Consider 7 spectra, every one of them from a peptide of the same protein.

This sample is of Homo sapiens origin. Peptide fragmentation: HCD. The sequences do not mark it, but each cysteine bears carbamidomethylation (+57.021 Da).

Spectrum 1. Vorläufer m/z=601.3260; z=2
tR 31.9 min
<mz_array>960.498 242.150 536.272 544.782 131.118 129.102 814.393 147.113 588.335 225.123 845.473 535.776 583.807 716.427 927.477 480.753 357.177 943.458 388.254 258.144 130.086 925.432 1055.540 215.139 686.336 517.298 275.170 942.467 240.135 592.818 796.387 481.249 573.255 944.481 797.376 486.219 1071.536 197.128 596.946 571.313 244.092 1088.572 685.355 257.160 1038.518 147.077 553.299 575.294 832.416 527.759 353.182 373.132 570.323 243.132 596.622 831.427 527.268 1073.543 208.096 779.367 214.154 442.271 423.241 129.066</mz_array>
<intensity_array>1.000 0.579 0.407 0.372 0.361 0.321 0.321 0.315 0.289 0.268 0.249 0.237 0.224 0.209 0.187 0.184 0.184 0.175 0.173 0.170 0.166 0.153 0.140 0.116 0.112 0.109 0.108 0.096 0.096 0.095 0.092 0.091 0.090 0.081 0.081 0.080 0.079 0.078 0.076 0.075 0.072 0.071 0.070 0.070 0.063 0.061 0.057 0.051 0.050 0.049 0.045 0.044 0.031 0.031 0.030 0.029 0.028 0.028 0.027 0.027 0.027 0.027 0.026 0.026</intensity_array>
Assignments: 147.113 = y1, 275.170 = y2, 388.254 = y3, 517.298 = y4, 588.335 = y5, 716.427 = y6, 845.473 = y7, 423.241 = y7^2, 960.498 = y8, 480.753 = y8^2, 544.782 = y9^2, 242.150 = b2, 357.177 = b3, 486.219 = b4, 685.355 = b6, 814.393 = b7, 927.477 = b8, 1055.540 = b9, 129.102 = y1-H2O, 130.086 = y1-NH3, 257.160 = y2-H2O, 258.144 = y2-NH3, 570.323 = y5-H2O, 571.313 = y5-NH3, 1071.536 = y9-NH3, 535.776 = y9-H2O^2, 536.272 = y9-NH3^2, 225.123 = b2-NH3, 796.387 = b7-H2O, 1038.518 = b9-NH3, 214.154 = a2, 215.139 = internal-EL-CO, 243.132 = internal-EL, 244.092 = internal-QD, 373.132 = internal-QDE
Peptide candidates:
1. LQDEKAELQK (99%)

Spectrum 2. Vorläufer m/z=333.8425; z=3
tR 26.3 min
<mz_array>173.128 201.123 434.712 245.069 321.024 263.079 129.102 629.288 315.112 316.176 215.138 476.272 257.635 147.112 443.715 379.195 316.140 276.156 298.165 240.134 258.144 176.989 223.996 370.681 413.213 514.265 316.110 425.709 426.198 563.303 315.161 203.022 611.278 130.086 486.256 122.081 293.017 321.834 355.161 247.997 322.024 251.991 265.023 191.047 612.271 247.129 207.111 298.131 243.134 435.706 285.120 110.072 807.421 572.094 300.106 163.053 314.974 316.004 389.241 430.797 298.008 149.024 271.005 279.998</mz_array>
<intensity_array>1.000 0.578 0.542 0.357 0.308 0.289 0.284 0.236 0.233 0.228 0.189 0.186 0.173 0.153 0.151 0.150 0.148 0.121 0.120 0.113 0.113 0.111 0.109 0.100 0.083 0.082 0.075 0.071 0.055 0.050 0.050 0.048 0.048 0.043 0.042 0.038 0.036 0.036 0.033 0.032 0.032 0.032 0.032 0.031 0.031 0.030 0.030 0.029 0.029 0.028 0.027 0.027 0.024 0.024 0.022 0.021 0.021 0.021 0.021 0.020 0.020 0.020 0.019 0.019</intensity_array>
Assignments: 147.112 = y1, 276.156 = y2, 413.213 = y3, 207.111 = y3^2, 514.265 = y4, 257.635 = y4^2, 629.288 = y5, 379.195 = y6^2, 443.715 = y7^2, 243.134 = b2, 486.256 = b4, 129.102 = y1-H2O, 130.086 = y1-NH3, 258.144 = y2-H2O, 611.278 = y5-H2O, 370.681 = y6-NH3^2, 434.712 = y7-H2O^2, 215.138 = a2, 110.072 = imm. H
Peptide candidates:
1. LEKDTHEK (99%)

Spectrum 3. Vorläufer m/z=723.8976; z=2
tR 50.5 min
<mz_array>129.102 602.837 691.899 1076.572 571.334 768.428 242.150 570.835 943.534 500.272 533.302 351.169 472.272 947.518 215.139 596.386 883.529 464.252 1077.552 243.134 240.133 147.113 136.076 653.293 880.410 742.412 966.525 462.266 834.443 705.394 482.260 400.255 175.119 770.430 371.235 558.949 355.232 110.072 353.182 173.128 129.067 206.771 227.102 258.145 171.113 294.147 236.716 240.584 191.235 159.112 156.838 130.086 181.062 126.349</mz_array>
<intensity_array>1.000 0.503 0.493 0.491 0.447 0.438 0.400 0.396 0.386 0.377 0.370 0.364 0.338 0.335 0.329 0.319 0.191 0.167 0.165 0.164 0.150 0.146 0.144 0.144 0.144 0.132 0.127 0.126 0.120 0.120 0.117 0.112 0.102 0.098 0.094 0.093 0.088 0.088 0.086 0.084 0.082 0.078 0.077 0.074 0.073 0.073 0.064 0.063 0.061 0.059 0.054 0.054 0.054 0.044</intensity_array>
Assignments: 147.113 = y1, 294.147 = y2, 351.169 = y3, 464.252 = y4, 705.394 = y6, 834.443 = y7, 947.518 = y8, 1076.572 = y9, 602.837 = y10^2, 243.134 = b2, 371.235 = b3, 500.272 = b4, 742.412 = b6, 129.102 = y1-H2O, 130.086 = y1-NH3, 400.255 = y4-CH4SO, 883.529 = y8-CH4SO, 570.835 = y10-CH4SO^2, 482.260 = b4-H2O, 966.525 = b8-NH3, 215.139 = a2, 691.899 = parent-CH4SO^2, 355.232 = internal-LQI, 571.334 = y10-CH4SO^2 isotope
Peptide candidates:
1. LEKELELQIGM[Oxidation]K (99%)

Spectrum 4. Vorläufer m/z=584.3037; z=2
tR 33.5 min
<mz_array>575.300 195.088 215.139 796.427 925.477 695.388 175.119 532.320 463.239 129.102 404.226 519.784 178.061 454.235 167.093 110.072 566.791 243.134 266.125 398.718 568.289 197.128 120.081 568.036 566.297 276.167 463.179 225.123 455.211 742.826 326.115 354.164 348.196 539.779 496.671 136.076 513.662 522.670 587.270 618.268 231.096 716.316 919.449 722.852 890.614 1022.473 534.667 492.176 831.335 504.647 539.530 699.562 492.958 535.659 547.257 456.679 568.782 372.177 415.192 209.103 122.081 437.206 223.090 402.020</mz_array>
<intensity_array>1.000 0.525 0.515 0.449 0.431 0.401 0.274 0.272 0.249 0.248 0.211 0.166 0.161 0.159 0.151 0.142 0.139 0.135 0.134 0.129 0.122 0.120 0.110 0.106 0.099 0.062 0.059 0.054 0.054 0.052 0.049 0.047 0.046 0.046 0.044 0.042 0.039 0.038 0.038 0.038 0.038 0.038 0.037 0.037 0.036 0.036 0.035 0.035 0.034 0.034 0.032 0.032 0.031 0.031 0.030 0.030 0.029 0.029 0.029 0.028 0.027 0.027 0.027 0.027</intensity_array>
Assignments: 175.119 = y1, 276.167 = y2, 404.226 = y3, 532.320 = y4, 695.388 = y5, 348.196 = y5^2, 796.427 = y6, 398.718 = y6^2, 925.477 = y7, 463.239 = y7^2, 519.784 = y8^2, 243.134 = b2, 372.177 = b3, 454.235 = y7-H2O^2, 225.123 = b2-H2O, 354.164 = b3-H2O, 455.211 = b4-H2O, 215.139 = a2, 575.300 = parent-H2O^2, 231.096 = internal-ET, 136.076 = imm. Y
Peptide candidates:
1. ELETYKQTR (99%)

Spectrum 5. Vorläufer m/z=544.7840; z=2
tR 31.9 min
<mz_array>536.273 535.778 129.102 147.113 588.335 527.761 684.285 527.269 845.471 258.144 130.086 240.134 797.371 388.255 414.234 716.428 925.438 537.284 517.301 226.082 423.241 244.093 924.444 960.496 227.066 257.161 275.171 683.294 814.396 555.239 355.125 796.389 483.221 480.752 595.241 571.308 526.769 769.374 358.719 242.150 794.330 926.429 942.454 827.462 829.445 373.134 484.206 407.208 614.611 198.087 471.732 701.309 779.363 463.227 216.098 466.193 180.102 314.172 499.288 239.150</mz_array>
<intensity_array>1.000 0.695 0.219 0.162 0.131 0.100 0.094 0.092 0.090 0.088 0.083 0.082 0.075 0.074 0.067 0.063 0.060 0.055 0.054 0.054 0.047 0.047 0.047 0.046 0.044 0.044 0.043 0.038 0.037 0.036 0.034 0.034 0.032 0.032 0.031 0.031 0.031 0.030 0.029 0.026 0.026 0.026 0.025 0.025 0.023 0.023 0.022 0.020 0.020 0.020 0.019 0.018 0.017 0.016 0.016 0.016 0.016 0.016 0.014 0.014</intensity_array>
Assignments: 147.113 = y1, 275.171 = y2, 388.255 = y3, 517.301 = y4, 588.335 = y5, 716.428 = y6, 358.719 = y6^2, 845.471 = y7, 423.241 = y7^2, 960.496 = y8, 480.752 = y8^2, 244.093 = b2, 373.134 = b3, 701.309 = b6, 814.396 = b7, 942.454 = b8, 471.732 = b8^2, 129.102 = y1-H2O, 130.086 = y1-NH3, 257.161 = y2-H2O, 258.144 = y2-NH3, 499.288 = y4-H2O, 571.308 = y5-NH3, 827.462 = y7-H2O, 414.234 = y7-H2O^2, 226.082 = b2-H2O, 227.066 = b2-NH3, 355.125 = b3-H2O, 483.221 = b4-H2O, 484.206 = b4-NH3, 555.239 = b5-NH3, 683.294 = b6-H2O, 684.285 = b6-NH3, 796.389 = b7-H2O, 797.371 = b7-NH3, 924.444 = b8-H2O, 925.438 = b8-NH3, 216.098 = a2, 535.778 = parent-H2O^2, 536.273 = parent-NH3^2, 242.150 = internal-LQ, 314.172 = internal-AEL
Peptide candidates:
1. QDEKAELQK (99%)

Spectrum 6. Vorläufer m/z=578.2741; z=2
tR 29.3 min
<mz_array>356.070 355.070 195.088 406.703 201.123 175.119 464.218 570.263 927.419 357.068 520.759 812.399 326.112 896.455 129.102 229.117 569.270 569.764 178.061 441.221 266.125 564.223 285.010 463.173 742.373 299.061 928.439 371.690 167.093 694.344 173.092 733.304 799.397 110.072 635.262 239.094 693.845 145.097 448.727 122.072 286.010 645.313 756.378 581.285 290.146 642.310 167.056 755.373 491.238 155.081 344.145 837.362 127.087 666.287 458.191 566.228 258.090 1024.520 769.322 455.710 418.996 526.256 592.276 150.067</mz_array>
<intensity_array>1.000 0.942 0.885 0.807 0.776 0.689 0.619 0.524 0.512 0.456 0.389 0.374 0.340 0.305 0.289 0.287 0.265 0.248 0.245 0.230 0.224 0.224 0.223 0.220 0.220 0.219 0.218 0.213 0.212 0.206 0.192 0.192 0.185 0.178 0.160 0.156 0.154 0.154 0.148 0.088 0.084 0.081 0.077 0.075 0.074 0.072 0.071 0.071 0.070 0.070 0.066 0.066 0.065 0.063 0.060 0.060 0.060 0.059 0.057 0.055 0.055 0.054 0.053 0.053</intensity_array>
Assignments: 175.119 = y1, 441.221 = y3, 570.263 = y4, 755.373 = y6, 812.399 = y7, 406.703 = y7^2, 927.419 = y8, 464.218 = y8^2, 520.759 = y9^2, 229.117 = b2, 344.145 = b3, 458.191 = b5, 455.710 = y8-NH3^2, 201.123 = a2, 569.270 = parent-H2O^2, 569.764 = parent-NH3^2, 110.072 = imm. H
Peptide candidates:
1. DLDGGKEHER (99%)

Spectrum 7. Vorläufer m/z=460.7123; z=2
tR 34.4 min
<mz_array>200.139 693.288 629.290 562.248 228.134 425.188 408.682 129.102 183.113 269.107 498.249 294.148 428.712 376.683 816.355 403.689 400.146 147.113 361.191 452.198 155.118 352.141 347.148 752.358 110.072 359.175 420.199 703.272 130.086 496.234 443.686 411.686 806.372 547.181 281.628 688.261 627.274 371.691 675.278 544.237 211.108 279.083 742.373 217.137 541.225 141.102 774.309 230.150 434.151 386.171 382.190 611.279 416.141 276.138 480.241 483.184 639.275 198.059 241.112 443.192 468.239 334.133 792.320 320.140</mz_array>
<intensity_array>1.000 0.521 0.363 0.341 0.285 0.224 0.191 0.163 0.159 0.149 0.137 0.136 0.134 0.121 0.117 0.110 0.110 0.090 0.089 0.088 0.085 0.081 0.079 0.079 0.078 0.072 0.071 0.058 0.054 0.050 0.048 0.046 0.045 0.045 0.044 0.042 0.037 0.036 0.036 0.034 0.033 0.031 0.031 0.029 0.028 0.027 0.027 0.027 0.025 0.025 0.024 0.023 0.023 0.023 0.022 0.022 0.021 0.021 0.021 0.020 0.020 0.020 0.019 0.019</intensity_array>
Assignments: 147.113 = y1, 294.148 = y2, 425.188 = y3, 562.248 = y4, 281.628 = y4^2, 693.288 = y5, 347.148 = y5^2, 806.372 = y6, 403.689 = y6^2, 228.134 = b2, 359.175 = b3, 496.234 = b4, 627.274 = b5, 774.309 = b6, 129.102 = y1-H2O, 130.086 = y1-NH3, 230.150 = y2-CH4SO, 276.138 = y2-H2O, 361.191 = y3-CH4SO, 498.249 = y4-CH4SO, 544.237 = y4-H2O, 629.290 = y5-CH4SO, 742.373 = y6-CH4SO, 371.691 = y6-CH4SO^2, 211.108 = b2-NH3, 200.139 = a2, 468.239 = a4, 428.712 = parent-CH4SO^2, 452.198 = parent-NH3^2, 241.112 = internal-MH-CO, 269.107 = internal-MH, 279.083 = internal-MM[Oxidation], 382.190 = internal-LMH, 400.146 = internal-MHM, 416.141 = internal-HMM[Oxidation], 547.181 = internal-MHMM[Oxidation], 110.072 = imm. H
Peptide candidates:
1. NLMHMM[Oxidation]K (99%)

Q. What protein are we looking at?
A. RUN and FYVE domain-containing protein 1 (RUFY1, Q96T51).

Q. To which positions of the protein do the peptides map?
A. NLMHMMK (115-121), DLDGGKEHER (291-300), ELETYKQTR (385-393), LEKELELQIGMK (417-428), LEKDTHEK (438-445), LQDEKAELQK (592-601), QDEKAELQK (593-601).

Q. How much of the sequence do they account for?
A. 8% of the sequence (56 out of 708 residues).